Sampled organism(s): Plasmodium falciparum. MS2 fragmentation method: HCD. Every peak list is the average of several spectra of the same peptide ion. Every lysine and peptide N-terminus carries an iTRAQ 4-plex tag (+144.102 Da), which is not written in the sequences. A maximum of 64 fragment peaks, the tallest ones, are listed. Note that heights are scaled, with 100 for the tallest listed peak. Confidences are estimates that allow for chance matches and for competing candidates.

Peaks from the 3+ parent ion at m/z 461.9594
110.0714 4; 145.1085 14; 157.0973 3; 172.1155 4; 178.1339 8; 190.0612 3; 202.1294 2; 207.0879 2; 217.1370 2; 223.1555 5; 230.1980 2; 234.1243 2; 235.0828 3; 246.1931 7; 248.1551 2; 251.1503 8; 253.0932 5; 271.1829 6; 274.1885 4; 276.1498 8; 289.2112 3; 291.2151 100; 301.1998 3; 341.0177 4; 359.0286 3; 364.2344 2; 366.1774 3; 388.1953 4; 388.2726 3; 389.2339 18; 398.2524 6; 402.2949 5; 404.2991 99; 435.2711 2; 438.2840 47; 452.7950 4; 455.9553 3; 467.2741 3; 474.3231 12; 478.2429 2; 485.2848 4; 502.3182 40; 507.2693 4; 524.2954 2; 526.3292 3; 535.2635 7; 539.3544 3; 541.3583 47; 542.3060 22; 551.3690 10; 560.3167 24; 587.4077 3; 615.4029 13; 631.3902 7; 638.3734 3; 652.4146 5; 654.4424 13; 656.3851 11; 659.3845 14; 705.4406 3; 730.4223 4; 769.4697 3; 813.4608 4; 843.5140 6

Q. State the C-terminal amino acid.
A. Lysine, symbol K.

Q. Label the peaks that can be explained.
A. 291.2151 -> y1 +K; 404.2991 -> y2 +I; 541.3583 -> y3 +H; 271.1829 -> y3²⁺; 656.3851 -> y4 +D; 769.4697 -> y5 +I; 276.1498 -> b1 +M; 389.2339 -> b2 +I; 502.3182 -> b3 +L; 615.4029 -> b4 +I; 843.5140 -> b6 +ID; 274.1885 -> y1-NH3; 638.3734 -> y4-H2O; 248.1551 -> a1; 474.3231 -> a3; 587.4077 -> a4; 455.9553 -> parent-H2O³⁺; 223.1555 -> int HI-CO; 251.1503 -> int HI; 253.0932 -> int DH; 366.1774 -> int IDH; 110.0714 -> imm H; 145.1085 -> cleaved tag

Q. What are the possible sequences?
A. MILIIDHIK (prob. 0.99)

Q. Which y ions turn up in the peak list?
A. y1, y2, y3, y4 and y5.

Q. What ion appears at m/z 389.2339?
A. Ion b2 is the peak at m/z 389.2339: the first 2 residues (MI), charge 1+.